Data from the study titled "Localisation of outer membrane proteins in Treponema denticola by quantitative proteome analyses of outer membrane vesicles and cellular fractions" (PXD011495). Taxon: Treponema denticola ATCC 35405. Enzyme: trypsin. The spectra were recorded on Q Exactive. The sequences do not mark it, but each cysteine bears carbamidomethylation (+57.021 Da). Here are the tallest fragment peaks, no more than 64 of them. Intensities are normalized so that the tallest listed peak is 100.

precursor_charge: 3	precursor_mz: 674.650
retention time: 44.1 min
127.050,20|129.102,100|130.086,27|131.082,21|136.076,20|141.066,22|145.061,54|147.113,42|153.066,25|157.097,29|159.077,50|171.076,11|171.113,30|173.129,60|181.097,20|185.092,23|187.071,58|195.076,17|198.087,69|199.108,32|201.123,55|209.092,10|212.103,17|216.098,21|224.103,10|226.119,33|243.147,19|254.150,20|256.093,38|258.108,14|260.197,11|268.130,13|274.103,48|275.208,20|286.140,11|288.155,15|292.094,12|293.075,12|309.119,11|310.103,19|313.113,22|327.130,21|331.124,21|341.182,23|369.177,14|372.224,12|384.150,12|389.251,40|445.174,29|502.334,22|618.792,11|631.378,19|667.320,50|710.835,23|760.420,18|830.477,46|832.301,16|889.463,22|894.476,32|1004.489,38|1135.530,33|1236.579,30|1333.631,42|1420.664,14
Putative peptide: GSADASLSPTMDEEEINKK - confident, 99%
Matched intensity: 54%
Cleavages seen: 15 of 18
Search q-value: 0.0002
Protein match: Modulator of DNA gyrase family protein (TDE_1310, Q73N46)
Fragment assignments: b2-18 at 127.050, y1-18 at 129.102, y1-17 at 130.086, b2 at 145.061, y1 at 147.113, b3-18 at 198.087, b3 at 216.098, int(SAD-18) at 256.093, int(ADA) at 258.108, int(SPT-18) at 268.130, int(SAD) at 274.103, y2 at 275.208, int(SPT) at 286.140, int(SLS) at 288.155, b4-18 at 313.113, b4 at 331.124, y3-17 at 372.224, b5-18 at 384.150, y3 at 389.251, int(PTMD) at 445.174, y4 at 502.334, y10^2+ at 618.792, y5 at 631.378, y11^2+ at 667.320, y12^2+ at 710.835, y6 at 760.420, y7 at 889.463, y8 at 1004.489, y9 at 1135.530, y10 at 1236.579, y11 at 1333.631, y12 at 1420.664